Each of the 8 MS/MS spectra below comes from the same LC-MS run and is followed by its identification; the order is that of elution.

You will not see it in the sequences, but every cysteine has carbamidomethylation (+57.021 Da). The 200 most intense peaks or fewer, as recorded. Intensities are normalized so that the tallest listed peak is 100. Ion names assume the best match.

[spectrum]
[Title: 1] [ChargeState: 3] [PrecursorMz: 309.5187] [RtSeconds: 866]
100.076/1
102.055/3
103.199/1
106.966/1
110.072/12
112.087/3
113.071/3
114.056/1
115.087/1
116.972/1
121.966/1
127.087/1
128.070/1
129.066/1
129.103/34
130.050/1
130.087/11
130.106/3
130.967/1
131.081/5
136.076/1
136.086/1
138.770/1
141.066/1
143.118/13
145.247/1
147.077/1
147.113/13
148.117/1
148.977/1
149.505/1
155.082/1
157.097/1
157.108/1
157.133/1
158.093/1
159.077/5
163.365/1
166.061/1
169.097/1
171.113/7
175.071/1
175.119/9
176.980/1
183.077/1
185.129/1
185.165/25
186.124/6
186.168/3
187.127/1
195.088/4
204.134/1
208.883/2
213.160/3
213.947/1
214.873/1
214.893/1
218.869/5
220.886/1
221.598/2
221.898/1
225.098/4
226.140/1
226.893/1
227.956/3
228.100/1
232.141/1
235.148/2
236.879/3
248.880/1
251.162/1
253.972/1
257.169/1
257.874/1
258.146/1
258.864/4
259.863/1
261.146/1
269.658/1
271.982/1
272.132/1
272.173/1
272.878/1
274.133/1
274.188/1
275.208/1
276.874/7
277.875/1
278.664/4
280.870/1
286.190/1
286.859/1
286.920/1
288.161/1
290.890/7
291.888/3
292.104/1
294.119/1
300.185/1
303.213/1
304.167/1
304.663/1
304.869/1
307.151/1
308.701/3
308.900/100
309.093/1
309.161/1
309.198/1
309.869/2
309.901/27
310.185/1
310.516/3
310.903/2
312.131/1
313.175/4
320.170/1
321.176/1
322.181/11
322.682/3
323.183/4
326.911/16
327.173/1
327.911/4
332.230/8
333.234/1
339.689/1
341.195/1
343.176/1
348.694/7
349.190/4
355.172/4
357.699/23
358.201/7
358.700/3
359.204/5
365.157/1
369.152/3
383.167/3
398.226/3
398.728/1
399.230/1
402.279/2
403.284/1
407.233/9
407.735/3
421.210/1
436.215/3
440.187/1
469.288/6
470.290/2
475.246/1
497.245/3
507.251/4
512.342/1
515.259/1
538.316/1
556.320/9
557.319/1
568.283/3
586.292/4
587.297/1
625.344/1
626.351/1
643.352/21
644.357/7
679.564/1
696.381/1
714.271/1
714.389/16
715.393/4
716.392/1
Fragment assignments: 110.072: imm. H, 129.103: y(1)-H2O, 130.087: y(1)-NH3, 130.106: y(1)-H2O iso1, 131.081: int. AS-CO, 141.066: int. AS-H2O, 143.118: int. VA-CO, 147.077: int. SS-CO, 147.113: y(1), 148.117: y(1) iso1, 159.077: int. AS, 171.113: int. VA, 175.071: int. SS, 185.165: a(2), 186.124: int. GK, 186.168: a(2) iso1, 187.127: int. GK iso1, 195.088: int. HG, 213.160: b(2), 225.098: int. SH, 235.148: y(4)++, 258.146: int. VAS, 269.658: y(5)-H2O++, 275.208: y(2), 278.664: y(5)++, 294.119: int. SSH-H2O, 312.131: int. SSH, 313.175: y(6)-H2O++, 322.181: y(6)++, 322.682: y(6)++ iso1, 323.183: int. HGK, 332.230: y(3), 333.234: y(3) iso1, 348.694: y(7)-H2O++, 357.699: y(7)++, 358.201: y(7)++ iso1, 358.700: y(7)++ iso2, 369.152: int. SSHG, 383.167: int. ASSH, 398.226: y(8)-H2O++, 398.728: y(8)-H2O++ iso1, 407.233: y(8)++, 407.735: y(8)++ iso1, 469.288: y(4), 470.290: y(4) iso1, 556.320: y(5), 557.319: y(5) iso1, 625.344: y(6)-H2O, 626.351: y(6)-H2O iso1, 643.352: y(6), 644.357: y(6) iso1, 696.381: y(7)-H2O, 714.389: y(7), 715.393: y(7) iso1, 716.392: y(7) iso2
Proposed sequence: IVASSHGKK (high)
Mods: none
Chemical formula: C40H71N13O12
Protein's organism: Homo sapiens
Stretches of unproven order: none

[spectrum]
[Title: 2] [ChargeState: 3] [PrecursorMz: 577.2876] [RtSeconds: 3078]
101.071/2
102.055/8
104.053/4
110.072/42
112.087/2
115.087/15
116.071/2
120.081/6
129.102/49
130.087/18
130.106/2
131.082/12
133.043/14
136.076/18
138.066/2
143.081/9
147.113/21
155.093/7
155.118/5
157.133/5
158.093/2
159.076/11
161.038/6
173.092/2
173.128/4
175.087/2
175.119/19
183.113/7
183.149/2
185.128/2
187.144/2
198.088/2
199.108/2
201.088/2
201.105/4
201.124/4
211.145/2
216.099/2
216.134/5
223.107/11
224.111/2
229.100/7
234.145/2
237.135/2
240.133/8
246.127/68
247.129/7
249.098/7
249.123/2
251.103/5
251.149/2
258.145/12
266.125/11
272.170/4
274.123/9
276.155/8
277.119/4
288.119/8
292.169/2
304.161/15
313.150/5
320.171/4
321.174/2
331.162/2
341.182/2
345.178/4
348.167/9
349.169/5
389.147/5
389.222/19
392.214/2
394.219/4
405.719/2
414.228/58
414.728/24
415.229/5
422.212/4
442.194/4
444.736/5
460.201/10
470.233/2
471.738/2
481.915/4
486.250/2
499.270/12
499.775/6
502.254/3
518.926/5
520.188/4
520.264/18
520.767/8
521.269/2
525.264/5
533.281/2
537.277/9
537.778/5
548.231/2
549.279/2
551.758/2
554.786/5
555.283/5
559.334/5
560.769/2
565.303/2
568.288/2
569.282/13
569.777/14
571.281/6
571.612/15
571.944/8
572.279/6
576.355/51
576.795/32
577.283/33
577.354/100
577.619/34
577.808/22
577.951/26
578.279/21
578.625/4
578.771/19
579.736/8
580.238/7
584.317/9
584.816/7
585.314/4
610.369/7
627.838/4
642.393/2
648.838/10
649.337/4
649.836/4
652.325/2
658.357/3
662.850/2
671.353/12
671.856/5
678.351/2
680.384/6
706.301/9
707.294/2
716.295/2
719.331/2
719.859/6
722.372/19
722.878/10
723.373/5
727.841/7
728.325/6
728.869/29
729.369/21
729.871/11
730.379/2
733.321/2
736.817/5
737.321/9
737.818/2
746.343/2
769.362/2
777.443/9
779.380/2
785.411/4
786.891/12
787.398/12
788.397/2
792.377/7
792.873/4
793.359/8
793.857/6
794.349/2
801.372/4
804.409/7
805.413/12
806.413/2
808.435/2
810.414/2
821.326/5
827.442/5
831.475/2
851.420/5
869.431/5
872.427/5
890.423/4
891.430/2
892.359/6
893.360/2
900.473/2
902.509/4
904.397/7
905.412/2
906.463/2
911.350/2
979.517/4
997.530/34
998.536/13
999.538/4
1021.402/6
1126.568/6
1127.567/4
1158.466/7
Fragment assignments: 102.055: imm. E, 112.087: imm. R-NH3, 129.102: y(1)-H2O, 130.087: y(1)-NH3, 130.106: y(1)-H2O iso1, 133.043: a(1), 147.113: y(1), 246.127: a(2), 247.129: a(2) iso1, 258.145: y(2)-H2O, 274.123: b(2), 276.155: y(2), 313.150: int. DSK-H2O, 331.162: int. DSK, 345.178: int. SKE, 389.147: b(3), 460.201: int. DSKE, 486.250: y(12)+++, 499.270: y(8)++, 499.775: y(8)++ iso1, 502.254: y(4), 554.786: y(9)-H2O++, 555.283: y(9)-NH3++, 571.281: precursor-H2O+++, 571.612: precursor-NH3+++, 571.944: precursor-NH3+++ iso1, 572.279: precursor-NH3+++ iso2, 577.283: precursor+++, 577.619: precursor+++ iso1, 577.951: precursor+++ iso2, 627.838: y(10)++, 658.357: y(5), 662.850: y(11)-NH3++, 671.353: y(11)++, 671.856: y(11)++ iso1, 716.295: b(6)-NH3, 719.331: b(12)-NH3++, 719.859: y(12)-H2O++, 727.841: b(12)++, 728.869: y(12)++, 729.369: y(12)++ iso1, 729.871: y(12)++ iso2, 730.379: y(12)++ iso3, 733.321: b(6), 785.411: y(13)++, 792.377: b(13)++, 792.873: b(13)++ iso1, 900.473: y(7), 979.517: y(8)-H2O, 997.530: y(8), 998.536: y(8) iso1, 999.538: y(8) iso2, 1126.568: y(9), 1127.567: y(9) iso1
Proposed sequence: CIDSKEPIERPEEK (high)
Mods: only the fixed ones
Chemical formula: C72H120N20O27S
Protein's organism: Homo sapiens
Stretches of unproven order: I8-E9, P11-E12

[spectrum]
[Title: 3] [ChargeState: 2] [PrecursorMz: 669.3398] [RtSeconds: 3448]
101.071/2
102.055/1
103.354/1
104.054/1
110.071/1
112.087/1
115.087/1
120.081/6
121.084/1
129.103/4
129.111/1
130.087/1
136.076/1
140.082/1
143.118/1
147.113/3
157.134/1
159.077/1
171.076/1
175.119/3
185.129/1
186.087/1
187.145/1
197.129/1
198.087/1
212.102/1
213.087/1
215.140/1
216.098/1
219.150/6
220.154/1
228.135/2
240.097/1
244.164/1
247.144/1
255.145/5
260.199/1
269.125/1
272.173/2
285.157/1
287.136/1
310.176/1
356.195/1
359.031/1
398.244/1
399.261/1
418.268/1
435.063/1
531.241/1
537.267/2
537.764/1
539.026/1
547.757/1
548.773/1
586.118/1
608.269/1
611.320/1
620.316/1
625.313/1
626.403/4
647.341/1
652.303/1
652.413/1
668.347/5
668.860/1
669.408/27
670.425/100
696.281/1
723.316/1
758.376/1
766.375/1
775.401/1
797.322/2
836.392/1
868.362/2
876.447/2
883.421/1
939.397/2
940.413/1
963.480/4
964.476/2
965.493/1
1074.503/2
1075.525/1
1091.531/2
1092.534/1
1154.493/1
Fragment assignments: 101.071: imm. Q, 120.081: imm. F, 121.084: imm. F iso1, 129.103: y(1)-H2O, 130.087: y(1)-NH3, 147.113: y(1), 219.150: a(2), 220.154: a(2) iso1, 247.144: b(2), 260.199: y(2), 418.268: y(4), 537.267: y(10)-H2O++, 537.764: y(10)-H2O++ iso1, 647.341: y(6), 758.376: y(7)-NH3, 775.401: y(7), 876.447: y(8), 963.480: y(9), 964.476: y(9) iso1, 1074.503: y(10)-NH3, 1091.531: y(10), 1092.534: y(10) iso1
Proposed sequence: FVQSTQNN(deam)GTLK (fairly high); alternatively FVQSTQN(deam)NGTLK (very low)
The site of the modification is ambiguous.
Mods: deamidation on N8
Chemical formula: C57H92N16O21
Protein's organism: Homo sapiens
Stretches of unproven order: F1-V2, N7-N8, G9-T10

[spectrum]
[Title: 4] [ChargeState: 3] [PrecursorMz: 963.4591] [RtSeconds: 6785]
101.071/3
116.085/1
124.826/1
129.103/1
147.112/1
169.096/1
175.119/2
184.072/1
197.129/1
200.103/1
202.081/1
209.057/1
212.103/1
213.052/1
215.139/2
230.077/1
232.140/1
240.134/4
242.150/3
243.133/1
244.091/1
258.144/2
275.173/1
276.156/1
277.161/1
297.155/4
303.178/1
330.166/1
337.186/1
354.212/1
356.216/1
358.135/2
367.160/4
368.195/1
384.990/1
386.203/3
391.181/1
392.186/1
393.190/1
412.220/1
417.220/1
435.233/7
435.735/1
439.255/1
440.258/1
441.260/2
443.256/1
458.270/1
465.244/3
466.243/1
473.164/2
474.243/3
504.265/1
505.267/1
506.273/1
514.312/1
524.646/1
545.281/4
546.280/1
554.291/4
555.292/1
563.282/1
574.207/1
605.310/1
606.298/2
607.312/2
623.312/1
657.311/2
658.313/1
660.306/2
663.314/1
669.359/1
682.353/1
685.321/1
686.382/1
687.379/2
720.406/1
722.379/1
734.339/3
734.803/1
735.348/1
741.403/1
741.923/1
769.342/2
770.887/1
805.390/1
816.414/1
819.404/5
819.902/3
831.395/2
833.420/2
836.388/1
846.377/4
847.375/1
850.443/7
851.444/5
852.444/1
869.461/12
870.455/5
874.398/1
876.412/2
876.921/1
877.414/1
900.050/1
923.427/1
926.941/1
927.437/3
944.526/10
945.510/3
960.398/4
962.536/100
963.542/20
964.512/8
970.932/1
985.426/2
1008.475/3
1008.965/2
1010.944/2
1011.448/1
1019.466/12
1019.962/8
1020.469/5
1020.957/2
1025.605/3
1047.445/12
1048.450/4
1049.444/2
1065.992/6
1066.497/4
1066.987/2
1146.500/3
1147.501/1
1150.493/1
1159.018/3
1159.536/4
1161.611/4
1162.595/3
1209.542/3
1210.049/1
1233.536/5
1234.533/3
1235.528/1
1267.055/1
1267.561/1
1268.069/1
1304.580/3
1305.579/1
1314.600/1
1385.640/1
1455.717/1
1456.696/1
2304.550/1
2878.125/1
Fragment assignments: 101.071: imm. Q, 175.119: y(1), 232.140: y(2), 240.134: b(3)-H2O, 244.091: int. DAG, 258.144: b(3), 297.155: int. QPA, 303.178: y(3), 337.186: int. PAPA, 367.160: int. PPGD, 368.195: b(4)-H2O, 386.203: b(4), 417.220: y(5), 465.244: b(5)-H2O, 466.243: b(5)-H2O iso1, 474.243: y(6), 545.281: y(7), 546.280: y(7) iso1, 554.291: b(6), 555.292: b(6) iso1, 660.306: y(8), 722.379: b(8), 833.420: b(9)-NH3, 836.388: y(19)++, 846.377: y(10), 847.375: y(10) iso1, 850.443: b(9), 851.444: b(9) iso1, 852.444: b(9) iso2, 877.414: y(29)+++, 970.932: y(22)++, 1010.944: y(23)-NH3++, 1011.448: y(23)-NH3++ iso1, 1019.466: y(23)++, 1019.962: y(23)++ iso1, 1020.469: y(23)++ iso2, 1047.445: y(12), 1048.450: y(12) iso1, 1049.444: y(12) iso2, 1146.500: y(13), 1147.501: y(13) iso1, 1159.018: y(26)-NH3++, 1233.536: y(14), 1234.533: y(14) iso1, 1235.528: y(14) iso2, 1304.580: y(15), 1305.579: y(15) iso1, 1455.717: b(16)
Proposed sequence: GSLQPAPAQPPGDPAAQASVSNGEDAGGGAGR via the M+1 peak (fairly high)
Mods: none
Chemical formula: C118H187N39O46
Protein's organism: Homo sapiens
Stretches of unproven order: G1-L3, P5-A6, P7-A8, P11-D13, P14-A16, S21-N22, G23-E24

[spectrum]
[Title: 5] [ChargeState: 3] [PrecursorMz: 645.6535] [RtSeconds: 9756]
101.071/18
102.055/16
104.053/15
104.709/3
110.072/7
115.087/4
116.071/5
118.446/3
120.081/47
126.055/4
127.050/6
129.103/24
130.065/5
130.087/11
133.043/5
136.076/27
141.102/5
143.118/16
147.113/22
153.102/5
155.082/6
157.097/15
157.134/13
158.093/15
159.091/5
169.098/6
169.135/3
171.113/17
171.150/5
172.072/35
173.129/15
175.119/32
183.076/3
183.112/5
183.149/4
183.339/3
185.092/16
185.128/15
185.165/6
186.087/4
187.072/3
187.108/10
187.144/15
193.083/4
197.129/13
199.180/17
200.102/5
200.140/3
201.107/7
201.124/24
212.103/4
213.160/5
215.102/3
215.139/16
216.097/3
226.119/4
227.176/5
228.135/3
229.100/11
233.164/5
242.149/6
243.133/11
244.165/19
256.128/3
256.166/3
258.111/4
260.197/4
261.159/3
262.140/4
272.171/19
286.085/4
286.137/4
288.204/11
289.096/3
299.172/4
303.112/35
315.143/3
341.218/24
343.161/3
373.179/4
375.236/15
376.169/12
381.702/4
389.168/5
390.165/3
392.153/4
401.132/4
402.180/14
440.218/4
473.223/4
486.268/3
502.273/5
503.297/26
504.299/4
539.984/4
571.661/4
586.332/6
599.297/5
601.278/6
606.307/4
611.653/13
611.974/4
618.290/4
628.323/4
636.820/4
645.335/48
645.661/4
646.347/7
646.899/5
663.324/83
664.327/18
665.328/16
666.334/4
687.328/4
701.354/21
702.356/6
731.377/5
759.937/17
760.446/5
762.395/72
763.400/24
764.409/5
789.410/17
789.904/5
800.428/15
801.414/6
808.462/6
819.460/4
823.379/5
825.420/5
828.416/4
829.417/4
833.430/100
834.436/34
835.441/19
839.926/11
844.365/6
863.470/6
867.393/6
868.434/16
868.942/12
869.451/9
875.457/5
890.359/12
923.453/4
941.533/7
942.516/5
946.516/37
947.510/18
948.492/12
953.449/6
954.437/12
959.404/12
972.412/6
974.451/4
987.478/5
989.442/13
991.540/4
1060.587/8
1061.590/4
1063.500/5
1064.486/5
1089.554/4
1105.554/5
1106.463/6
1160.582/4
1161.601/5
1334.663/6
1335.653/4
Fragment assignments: 101.071: imm. Q, 104.053: imm. M, 133.043: imm. C(cam), 158.093: y(1)-NH3, 172.072: b(2), 175.119: y(1), 286.085: b(3)-NH3, 288.204: y(2), 299.172: int. VAQ, 303.112: b(3), 375.236: y(3), 381.702: y(6)++, 389.168: int. SSDV, 402.180: b(4), 473.223: b(5), 486.268: y(4)-NH3, 503.297: y(4), 504.299: y(4) iso1, 601.278: b(6), 663.324: y(5), 664.327: y(5) iso1, 665.328: y(5) iso2, 666.334: y(5) iso3, 762.395: y(6), 763.400: y(6) iso1, 764.409: y(6) iso2, 833.430: y(7), 834.436: y(7) iso1, 835.441: y(7) iso2, 890.359: b(9), 946.516: y(8), 972.412: b(10)-NH3, 989.442: b(10), 1334.663: y(12)
Proposed sequence: GNMVAQSSDVIAVCQSLR (high)
Mods: only the fixed ones
Chemical formula: C78H135N25O28S2
Protein's organism: Homo sapiens
Stretches of unproven order: G1-N2, S7-D9

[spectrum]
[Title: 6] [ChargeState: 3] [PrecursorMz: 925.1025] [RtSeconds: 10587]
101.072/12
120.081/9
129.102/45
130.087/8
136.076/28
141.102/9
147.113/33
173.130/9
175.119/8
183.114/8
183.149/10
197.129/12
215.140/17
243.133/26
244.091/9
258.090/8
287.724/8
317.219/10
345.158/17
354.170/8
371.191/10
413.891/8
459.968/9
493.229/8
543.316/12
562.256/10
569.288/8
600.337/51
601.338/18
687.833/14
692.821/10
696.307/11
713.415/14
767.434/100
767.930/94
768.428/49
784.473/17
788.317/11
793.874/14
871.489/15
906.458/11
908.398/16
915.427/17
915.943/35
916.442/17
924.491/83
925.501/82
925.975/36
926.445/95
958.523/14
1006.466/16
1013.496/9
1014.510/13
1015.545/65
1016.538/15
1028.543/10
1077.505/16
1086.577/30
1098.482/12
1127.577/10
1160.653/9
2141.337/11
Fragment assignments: 101.072: imm. Q, 120.081: imm. F, 129.102: y(1)-H2O, 130.087: y(1)-NH3, 136.076: imm. Y, 147.113: y(1), 258.090: int. PC, 317.219: y(3), 345.158: b(3), 543.316: y(5), 600.337: y(6), 601.338: y(6) iso1, 713.415: y(7), 767.434: y(8)-NH3, 871.489: y(9), 915.427: y(19)++, 958.523: y(10), 1015.545: y(11), 1086.577: y(12)
Proposed sequence: VMNFYSTTPCETGAQAGSSAIGPEGLK (fairly high)
Mods: only the fixed ones
Chemical formula: C118H185N31O42S2
Protein's organism: Homo sapiens
Stretches of unproven order: V1-N3, F4-T8, P9-Q15, S19-A20, P23-E24, G25-L26

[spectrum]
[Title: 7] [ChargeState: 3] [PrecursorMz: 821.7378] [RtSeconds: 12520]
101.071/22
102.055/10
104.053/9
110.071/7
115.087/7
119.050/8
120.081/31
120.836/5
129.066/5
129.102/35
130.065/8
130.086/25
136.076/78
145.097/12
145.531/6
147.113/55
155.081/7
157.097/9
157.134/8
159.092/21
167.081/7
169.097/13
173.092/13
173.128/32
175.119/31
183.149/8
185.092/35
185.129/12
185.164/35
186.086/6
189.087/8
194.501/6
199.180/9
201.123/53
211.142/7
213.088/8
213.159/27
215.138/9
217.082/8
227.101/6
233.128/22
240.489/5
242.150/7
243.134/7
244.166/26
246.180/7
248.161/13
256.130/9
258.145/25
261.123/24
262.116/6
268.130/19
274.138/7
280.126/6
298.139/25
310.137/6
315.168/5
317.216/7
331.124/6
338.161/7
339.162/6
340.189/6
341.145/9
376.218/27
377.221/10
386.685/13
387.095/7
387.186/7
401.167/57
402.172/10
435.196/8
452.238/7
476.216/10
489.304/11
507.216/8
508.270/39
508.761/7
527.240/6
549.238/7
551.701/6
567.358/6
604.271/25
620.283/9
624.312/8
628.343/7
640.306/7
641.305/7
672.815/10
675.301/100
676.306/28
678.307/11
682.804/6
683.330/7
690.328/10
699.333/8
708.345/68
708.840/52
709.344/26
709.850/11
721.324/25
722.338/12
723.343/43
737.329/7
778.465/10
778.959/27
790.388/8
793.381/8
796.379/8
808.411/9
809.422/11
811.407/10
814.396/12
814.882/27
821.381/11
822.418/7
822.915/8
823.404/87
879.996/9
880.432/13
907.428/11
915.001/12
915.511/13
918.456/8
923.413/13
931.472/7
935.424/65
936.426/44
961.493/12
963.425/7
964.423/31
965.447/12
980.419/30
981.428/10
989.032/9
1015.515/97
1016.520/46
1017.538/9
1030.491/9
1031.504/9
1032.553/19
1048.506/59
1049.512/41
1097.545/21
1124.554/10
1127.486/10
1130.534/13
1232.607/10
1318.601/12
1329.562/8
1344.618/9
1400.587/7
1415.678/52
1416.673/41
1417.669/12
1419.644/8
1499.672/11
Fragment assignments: 101.071: imm. Q, 129.102: y(1)-H2O, 130.086: y(1)-NH3, 136.076: imm. Y, 147.113: y(1), 159.092: imm. W, 169.097: b(2), 256.130: b(3), 258.145: y(2)-NH3, 341.145: int. DPQ, 376.218: y(3), 377.221: y(3) iso1, 401.167: int. PSTD, 402.172: int. PSTD iso1, 476.216: b(5), 489.304: y(4), 508.270: y(8)++, 604.271: b(6), 640.306: int. PQDWL, 675.301: b(7), 676.306: b(7) iso1, 699.333: y(12)-H2O++, 708.345: y(12)++, 708.840: y(12)++ iso1, 709.344: y(12)++ iso2, 709.850: y(12)++ iso3, 907.428: a(9), 918.456: y(7), 935.424: b(9), 936.426: b(9) iso1, 1015.515: y(8), 1016.520: y(8) iso1, 1030.491: b(10)-H2O, 1048.506: b(10), 1049.512: b(10) iso1, 1130.534: y(9), 1232.607: b(12), 1318.601: y(11), 1415.678: y(12), 1416.673: y(12) iso1, 1417.669: y(12) iso2
Proposed sequence: PASGYQAPYIPSTDPQDWLTQK (high)
Mods: none
Chemical formula: C112H163N27O36
Protein's organism: Homo sapiens
Stretches of unproven order: P1-A2, G4-Y5, P8-Y9, Q16-W18, T20-Q21

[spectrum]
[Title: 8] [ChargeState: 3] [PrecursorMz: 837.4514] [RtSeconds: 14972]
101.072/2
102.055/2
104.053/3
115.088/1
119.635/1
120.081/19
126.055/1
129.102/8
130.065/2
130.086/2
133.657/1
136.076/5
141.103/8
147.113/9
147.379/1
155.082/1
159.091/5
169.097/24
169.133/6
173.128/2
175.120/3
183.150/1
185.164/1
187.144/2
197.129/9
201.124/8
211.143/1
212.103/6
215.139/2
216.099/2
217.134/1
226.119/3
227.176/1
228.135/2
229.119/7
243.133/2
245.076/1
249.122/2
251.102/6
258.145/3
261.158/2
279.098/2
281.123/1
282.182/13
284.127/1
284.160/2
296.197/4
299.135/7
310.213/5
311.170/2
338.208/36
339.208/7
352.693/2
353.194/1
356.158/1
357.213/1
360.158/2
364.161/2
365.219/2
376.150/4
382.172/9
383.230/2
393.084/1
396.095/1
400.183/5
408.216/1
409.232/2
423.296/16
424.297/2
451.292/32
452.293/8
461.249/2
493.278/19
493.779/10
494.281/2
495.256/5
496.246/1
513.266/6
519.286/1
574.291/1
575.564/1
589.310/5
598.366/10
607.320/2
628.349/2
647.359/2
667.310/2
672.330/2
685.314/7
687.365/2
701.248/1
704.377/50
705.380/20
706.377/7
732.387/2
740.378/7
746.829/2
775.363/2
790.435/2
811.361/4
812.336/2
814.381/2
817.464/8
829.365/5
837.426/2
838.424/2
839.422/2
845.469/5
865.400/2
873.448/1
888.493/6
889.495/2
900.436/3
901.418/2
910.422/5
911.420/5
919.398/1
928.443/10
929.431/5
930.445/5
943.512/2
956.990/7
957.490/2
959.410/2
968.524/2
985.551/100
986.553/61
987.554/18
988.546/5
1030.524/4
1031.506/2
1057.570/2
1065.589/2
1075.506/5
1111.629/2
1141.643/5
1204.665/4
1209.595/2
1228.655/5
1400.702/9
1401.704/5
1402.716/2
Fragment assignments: 101.072: imm. Q, 104.053: imm. M, 120.081: imm. F, 141.103: int. PA-CO, 169.097: int. PA, 173.128: int. SL-CO, 175.120: y(1), 183.150: int. LP-CO, 187.144: int. TI-CO, 197.129: a(2), 201.124: int. SL, 211.143: int. LP, 212.103: int. PN, 215.139: int. TI, 227.176: int. LL, 261.158: int. LF, 281.123: int. PNS-H2O, 282.182: int. PAL, 299.135: int. PNS, 310.213: a(3), 338.208: b(3), 339.208: b(3) iso1, 352.693: y(6)++, 353.194: y(6)++ iso1, 400.183: int. PNST, 409.232: y(7)++, 423.296: a(4), 424.297: a(4) iso1, 451.292: b(4), 452.293: b(4) iso1, 493.278: y(9)++, 493.779: y(9)++ iso1, 494.281: y(9)++ iso2, 513.266: int. PNSTI, 589.310: y(5)-H2O, 598.366: b(5), 607.320: y(5), 704.377: y(6), 705.380: y(6) iso1, 817.464: y(7), 888.493: y(8), 889.495: y(8) iso1, 956.990: y(19)++, 957.490: y(19)++ iso1, 968.524: y(9)-NH3, 985.551: y(9), 986.553: y(9) iso1, 987.554: y(9) iso2, 1030.524: y(20)++, 1141.643: y(11), 1228.655: y(12), 1400.702: y(14), 1401.704: y(14) iso1, 1402.716: y(14) iso2
Proposed sequence: (pyro)-QLLLFPNSTIGDSGVPALPSLTMR (high)
Mods: cyclisation to pyroglutamate on the N-terminus
Chemical formula: C113H184N28O34S
Protein's organism: Homo sapiens
Stretches of unproven order: Q1-L3, P6-I10, G11-D12, G14-V15, S20-M23

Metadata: Species: Homo sapiens. Recorded for this sample: material: cell line; strain: IOSE7675. The protease here was trypsin. Fragmentation by HCD.